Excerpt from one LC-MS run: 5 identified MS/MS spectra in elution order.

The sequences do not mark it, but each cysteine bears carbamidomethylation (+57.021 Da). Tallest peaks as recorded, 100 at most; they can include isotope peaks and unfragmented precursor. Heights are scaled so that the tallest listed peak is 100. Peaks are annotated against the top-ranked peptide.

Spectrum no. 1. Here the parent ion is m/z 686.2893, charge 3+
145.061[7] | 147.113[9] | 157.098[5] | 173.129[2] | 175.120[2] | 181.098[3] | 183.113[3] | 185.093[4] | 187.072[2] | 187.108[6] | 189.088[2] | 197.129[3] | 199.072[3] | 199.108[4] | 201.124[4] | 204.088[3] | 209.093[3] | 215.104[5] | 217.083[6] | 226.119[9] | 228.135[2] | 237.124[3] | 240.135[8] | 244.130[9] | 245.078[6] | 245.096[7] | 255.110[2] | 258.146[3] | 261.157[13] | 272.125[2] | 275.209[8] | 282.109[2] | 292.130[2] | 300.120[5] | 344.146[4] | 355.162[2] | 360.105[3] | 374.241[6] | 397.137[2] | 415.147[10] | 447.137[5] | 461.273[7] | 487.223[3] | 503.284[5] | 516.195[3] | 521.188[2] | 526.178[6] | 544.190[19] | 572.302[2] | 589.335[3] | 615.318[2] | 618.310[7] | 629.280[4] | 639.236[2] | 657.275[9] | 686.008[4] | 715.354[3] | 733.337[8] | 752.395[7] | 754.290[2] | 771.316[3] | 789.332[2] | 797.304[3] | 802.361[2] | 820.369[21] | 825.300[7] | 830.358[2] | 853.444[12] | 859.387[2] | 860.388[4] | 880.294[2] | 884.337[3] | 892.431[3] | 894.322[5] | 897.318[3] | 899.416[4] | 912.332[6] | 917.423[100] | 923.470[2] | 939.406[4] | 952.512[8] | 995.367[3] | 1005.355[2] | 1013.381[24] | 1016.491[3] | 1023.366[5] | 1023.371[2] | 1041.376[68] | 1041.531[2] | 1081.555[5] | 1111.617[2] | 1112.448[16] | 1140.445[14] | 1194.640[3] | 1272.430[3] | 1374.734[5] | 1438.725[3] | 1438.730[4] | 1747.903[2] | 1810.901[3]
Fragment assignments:
* 147.113 = y1 +K
* 261.157 = y2 +N
* 374.241 = y3 +I
* 503.284 = y4 +E
* 618.310 = y5 +D
* 733.337 = y6 +D
* 820.369 = y7 +S
* 917.423 = y8 +P
* 1016.491 = y9 +V
* 145.061 = b2 +GS
* 639.236 = b6
* 825.300 = b8 +GE
* 912.332 = b9 +S
* 1041.376 = b10 +E
* 1140.445 = b11 +V
* 244.130 = y2-NH3
* 802.361 = y7-H2O
* 899.416 = y8-H2O
* 255.110 = b3-H2O
* 894.322 = b9-H2O
* 1023.366 = b10-H2O
* 797.304 = a8
* 884.337 = a9
* 1013.381 = a10
* 1112.448 = a11
* 157.098 = int. PS-CO
* 185.093 = int. PS
* 187.072 = int. GE
* 189.088 = int. ES-CO
* 197.129 = int. VP
* 199.072 = int. ES-H2O
* 217.083 = int. ES
* 228.135 = int. IN
* 245.078 = int. DE
* 282.109 = int. PSD-H2O
* 300.120 = int. PSD
* 360.105 = int. DDE
* 415.147 = int. PSDD
* 447.137 = int. SDDE
* 544.190 = int. PSDDE
* 657.275 = int. PSDDEI
Assignment: GSQNTEGESEVPSDDEINK and a sodium ion in place of a proton (+21.982 Da), position not fixed by the fragments (high, 90%)

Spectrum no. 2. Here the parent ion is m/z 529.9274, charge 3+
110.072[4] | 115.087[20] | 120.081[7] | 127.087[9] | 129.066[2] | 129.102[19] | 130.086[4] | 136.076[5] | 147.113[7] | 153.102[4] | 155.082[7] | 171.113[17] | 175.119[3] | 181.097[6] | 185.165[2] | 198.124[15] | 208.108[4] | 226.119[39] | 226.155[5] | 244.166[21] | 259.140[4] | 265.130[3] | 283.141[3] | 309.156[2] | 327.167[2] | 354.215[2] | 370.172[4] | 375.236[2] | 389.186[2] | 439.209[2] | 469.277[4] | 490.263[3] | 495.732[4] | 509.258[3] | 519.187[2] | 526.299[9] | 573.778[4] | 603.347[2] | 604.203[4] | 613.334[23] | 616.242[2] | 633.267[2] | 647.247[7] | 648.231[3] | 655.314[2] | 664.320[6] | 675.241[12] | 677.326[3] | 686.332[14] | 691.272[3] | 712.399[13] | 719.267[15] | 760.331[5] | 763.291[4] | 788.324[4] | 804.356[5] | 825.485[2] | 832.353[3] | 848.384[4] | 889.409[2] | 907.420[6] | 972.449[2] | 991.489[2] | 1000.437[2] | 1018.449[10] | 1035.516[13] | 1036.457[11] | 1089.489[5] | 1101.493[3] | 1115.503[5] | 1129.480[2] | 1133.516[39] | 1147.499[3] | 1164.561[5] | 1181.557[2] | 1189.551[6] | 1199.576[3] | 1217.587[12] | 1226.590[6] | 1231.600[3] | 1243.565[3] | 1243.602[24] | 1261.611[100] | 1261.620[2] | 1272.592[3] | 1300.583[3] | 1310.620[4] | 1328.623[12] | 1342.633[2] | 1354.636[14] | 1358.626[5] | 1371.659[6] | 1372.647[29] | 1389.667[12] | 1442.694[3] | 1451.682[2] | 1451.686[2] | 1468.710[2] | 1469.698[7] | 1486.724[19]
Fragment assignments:
* 147.113 = y1 +K
* 244.166 = y2 +P
* 469.277 = y4 +PQ
* 526.299 = y5 +G
* 613.334 = y6 +S
* 712.399 = y7 +V
* 825.485 = y8 +I
* 1164.561 = y11 +E(ca)TA
* 1261.611 = y12 +P
* 1389.667 = y13 +Q
* 1486.724 = y14 +P
* 327.167 = b3 +TPQ
* 763.291 = b7
* 129.102 = y1-H2O
* 130.086 = y1-NH3
* 226.155 = y2-H2O
* 354.215 = y3-H2O
* 573.778 = y11-H2O++
* 1243.602 = y12-H2O
* 1371.659 = y13-H2O
* 1372.647 = y13-NH3
* 686.332 = y13-H2O++
* 1468.710 = y14-H2O
* 1469.698 = y14-NH3
* 181.097 = b2-H2O
* 309.156 = b3-H2O
* 1101.493 = b11-H2O
* 171.113 = a2
* 127.087 = int. GP-CO
* 155.082 = int. GP
* 198.124 = int. PQ-CO
* 226.119 = int. PQ
* 283.141 = int. GPQ
* 370.172 = int. SGPQ
Assignment: TPQPETAIVSGPQPK and a calcium ion in place of two protons (+37.947 Da), position not fixed by the fragments (high, 90%)

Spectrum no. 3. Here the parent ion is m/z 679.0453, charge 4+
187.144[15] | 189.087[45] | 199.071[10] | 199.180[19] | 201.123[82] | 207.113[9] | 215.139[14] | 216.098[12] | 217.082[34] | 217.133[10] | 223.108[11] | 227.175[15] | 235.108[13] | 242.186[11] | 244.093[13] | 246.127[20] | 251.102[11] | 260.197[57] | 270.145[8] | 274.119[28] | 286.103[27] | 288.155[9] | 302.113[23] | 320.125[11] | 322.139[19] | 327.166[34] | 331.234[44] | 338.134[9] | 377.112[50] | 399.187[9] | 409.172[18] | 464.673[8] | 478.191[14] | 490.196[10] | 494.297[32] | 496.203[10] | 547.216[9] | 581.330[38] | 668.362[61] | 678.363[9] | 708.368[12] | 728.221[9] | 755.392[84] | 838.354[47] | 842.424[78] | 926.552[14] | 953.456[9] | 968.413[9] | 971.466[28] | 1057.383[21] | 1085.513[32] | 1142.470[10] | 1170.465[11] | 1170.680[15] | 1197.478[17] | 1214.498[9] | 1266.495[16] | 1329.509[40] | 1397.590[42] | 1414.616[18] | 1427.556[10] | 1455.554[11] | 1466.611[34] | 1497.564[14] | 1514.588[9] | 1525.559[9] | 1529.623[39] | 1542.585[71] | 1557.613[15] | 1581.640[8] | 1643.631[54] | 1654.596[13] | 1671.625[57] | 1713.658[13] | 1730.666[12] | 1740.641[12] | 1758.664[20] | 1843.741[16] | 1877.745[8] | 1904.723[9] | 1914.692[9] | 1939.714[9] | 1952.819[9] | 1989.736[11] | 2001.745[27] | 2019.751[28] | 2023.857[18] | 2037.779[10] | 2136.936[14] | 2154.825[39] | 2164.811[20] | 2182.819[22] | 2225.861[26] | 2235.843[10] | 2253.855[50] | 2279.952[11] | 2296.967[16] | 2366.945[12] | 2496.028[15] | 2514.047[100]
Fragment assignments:
* 260.197 = y2 +IK
* 331.234 = y3 +A
* 494.297 = y4 +Y
* 581.330 = y5 +S
* 668.362 = y6 +S
* 755.392 = y7 +S
* 842.424 = y8 +S
* 971.466 = y9 +E
* 1085.513 = y10 +N
* 1952.819 = y17
* 2023.857 = y18 +A
* 2136.936 = y19 +L
* 2296.967 = y20 +C
* 201.123 = b2 +SI
* 288.155 = b3 +S
* 1057.383 = b9
* 1170.465 = b10 +I
* 1397.590 = b12 +IN
* 1557.613 = b13 +C
* 242.186 = y2-H2O
* 953.456 = y9-H2O
* 2279.952 = y20-NH3
* 2496.028 = y22-NH3
* 270.145 = b3-H2O
* 399.187 = b4-H2O
* 1142.470 = a10
* 1529.623 = a13
* 320.125 = int. SSY-H2O
* 322.139 = int. SYA
* 338.134 = int. SSY
* 377.112 = int. SEC
* 409.172 = int. SSYA
* 490.196 = int. ISEC
Assignment: SISECLAEEIINCANESSSSYAIK with a calcium ion in place of two protons (+37.947 Da) (unlocalised) (high, 90%)

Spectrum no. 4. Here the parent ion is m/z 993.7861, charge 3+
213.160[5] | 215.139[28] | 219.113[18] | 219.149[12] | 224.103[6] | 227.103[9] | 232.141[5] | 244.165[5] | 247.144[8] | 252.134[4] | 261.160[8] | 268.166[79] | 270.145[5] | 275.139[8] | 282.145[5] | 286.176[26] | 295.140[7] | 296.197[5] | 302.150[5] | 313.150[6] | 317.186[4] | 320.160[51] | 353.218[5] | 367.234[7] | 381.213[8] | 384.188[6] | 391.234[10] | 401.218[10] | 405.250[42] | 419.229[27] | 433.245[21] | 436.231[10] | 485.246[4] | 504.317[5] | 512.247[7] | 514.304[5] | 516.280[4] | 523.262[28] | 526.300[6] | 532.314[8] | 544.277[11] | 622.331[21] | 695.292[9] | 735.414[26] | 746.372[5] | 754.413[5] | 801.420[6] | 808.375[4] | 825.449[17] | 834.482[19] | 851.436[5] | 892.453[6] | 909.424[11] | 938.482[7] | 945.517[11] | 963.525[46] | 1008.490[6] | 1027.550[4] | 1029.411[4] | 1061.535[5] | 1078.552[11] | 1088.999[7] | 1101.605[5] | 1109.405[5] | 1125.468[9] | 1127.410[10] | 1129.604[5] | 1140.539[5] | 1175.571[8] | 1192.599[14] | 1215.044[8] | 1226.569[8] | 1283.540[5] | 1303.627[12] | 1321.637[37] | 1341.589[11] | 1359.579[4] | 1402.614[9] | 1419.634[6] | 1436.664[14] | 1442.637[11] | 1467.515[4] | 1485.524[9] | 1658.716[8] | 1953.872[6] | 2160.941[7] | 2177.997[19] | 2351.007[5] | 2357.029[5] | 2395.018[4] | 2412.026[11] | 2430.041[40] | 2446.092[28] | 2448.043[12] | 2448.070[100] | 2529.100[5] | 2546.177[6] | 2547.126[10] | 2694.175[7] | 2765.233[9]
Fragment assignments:
* 232.141 = y2 +GR
* 436.231 = y4 +GF
* 523.262 = y5 +S
* 622.331 = y6 +V
* 735.414 = y7 +L
* 834.482 = y8 +V
* 963.525 = y9 +E
* 1078.552 = y10 +D
* 1192.599 = y11 +N
* 1321.637 = y12 +E
* 1436.664 = y13 +D
* 2351.007 = y21
* 2448.043 = y22 +P
* 2547.126 = y23 +V
* 2694.175 = y24 +F
* 2765.233 = y25 +A
* 215.139 = b2 +IT
* 286.176 = b3 +A
* 433.245 = b4 +F
* 532.314 = b5 +V
* 1283.540 = b12
* 1658.716 = b15 +FID
* 945.517 = y9-H2O
* 1061.535 = y10-NH3
* 1175.571 = y11-NH3
* 1303.627 = y12-H2O
* 1419.634 = y13-NH3
* 2430.041 = y22-H2O
* 2529.100 = y23-H2O
* 268.166 = b3-H2O
* 514.304 = b5-H2O
* 405.250 = a4
* 504.317 = a5
* 213.160 = int. VL
* 219.113 = int. AF
* 219.149 = int. FV-CO
* 247.144 = int. FV
* 261.160 = int. FI
* 302.150 = int. TAF-H2O
* 320.160 = int. TAF
* 401.218 = int. FVPG
* 419.229 = int. TAFV
Assignment: ITAFVPGDGCLNFIDENDEVLVSGFGR plus a calcium ion in place of two protons (+37.947 Da), site not determined (high, 90%)

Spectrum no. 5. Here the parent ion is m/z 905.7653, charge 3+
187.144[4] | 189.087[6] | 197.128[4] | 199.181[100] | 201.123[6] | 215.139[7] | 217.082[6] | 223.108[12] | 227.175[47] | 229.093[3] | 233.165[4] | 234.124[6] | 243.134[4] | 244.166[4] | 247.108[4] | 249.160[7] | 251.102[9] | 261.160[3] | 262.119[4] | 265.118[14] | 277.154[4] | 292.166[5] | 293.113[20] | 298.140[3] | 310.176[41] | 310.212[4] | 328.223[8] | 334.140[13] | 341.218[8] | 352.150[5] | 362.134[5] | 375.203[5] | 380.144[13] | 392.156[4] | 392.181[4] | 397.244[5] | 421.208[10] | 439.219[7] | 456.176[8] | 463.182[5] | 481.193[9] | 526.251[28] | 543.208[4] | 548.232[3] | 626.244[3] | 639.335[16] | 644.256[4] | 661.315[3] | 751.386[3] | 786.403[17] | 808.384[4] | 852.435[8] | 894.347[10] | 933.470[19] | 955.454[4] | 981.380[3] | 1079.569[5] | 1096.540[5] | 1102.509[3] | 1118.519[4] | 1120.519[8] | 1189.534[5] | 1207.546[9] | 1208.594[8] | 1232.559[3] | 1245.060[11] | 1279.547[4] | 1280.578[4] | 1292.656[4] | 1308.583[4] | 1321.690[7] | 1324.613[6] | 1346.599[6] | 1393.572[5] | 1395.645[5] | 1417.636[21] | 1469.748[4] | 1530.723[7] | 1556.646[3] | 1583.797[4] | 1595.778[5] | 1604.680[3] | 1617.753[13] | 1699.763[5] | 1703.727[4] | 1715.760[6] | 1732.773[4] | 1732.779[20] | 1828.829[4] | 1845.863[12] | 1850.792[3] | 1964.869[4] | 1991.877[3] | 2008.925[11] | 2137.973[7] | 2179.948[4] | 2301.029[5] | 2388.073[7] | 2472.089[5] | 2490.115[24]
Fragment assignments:
* 310.176 = y2 +YK
* 439.219 = y3 +E
* 526.251 = y4 +S
* 639.335 = y5 +L
* 786.403 = y6 +F
* 933.470 = y7 +F
* 1096.540 = y8 +Y
* 1324.613 = y10 +NN
* 1395.645 = y11 +A
* 1595.778 = y13 +SI
* 1732.779 = y14 +D(na)
* 1845.863 = y15 +I
* 2008.925 = y16 +Y
* 2137.973 = y17 +E
* 2301.029 = y18 +Y
* 2388.073 = y19 +S
* 1245.060 = y20++ +T
* 227.175 = b2 +LL
* 328.223 = b3 +T
* 1120.519 = b9
* 1207.546 = b10 +S
* 292.166 = y2-H2O
* 421.208 = y3-H2O
* 1715.760 = y14-NH3
* 1828.829 = y15-NH3
* 2472.089 = y20-NH3
* 310.212 = b3-H2O
* 397.244 = b4-H2O
* 1102.509 = b9-H2O
* 1189.534 = b10-H2O
* 199.181 = a2
* 187.144 = int. LT-CO
* 189.087 = int. TS
* 197.128 = int. LT-H2O
* 201.123 = int. SI
* 215.139 = int. LT
* 217.082 = int. SE
* 223.108 = int. SY-CO
* 229.093 = int. NN
* 233.165 = int. FL-CO
* 249.160 = int. YI-CO
* 251.102 = int. SY
* 261.160 = int. FL
* 265.118 = int. YE-CO
* 277.154 = int. YI
* 293.113 = int. YE
* 334.140 = int. TSY-H2O
* 352.150 = int. TSY
* 362.134 = int. SYE-H2O
* 380.144 = int. SYE
* 392.156 = int. NNY
* 456.176 = int. YEY
* 481.193 = int. TSYE
* 543.208 = int. SYEY
Assignment: LLTSYEYIDSIANNYFFLSEYK with a sodium ion in place of a proton (+21.982 Da) (unlocalised) (high, 90%)

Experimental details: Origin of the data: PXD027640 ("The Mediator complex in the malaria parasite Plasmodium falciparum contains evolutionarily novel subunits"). This sample is of Plasmodium falciparum 3D7 origin. Co-immunoprecipitation of HA-tagged PfMed31 from P. falciparum 3D7 parasites; bound proteins analysed by LC-MS/MS on a Q Exactive. Sample details: strain: 3D7; genotype: PfMed31 HA-tagged; treatment: bait: PfMed31-HA. Enzymatic digestion was performed using trypsin. Data acquired on Q Exactive.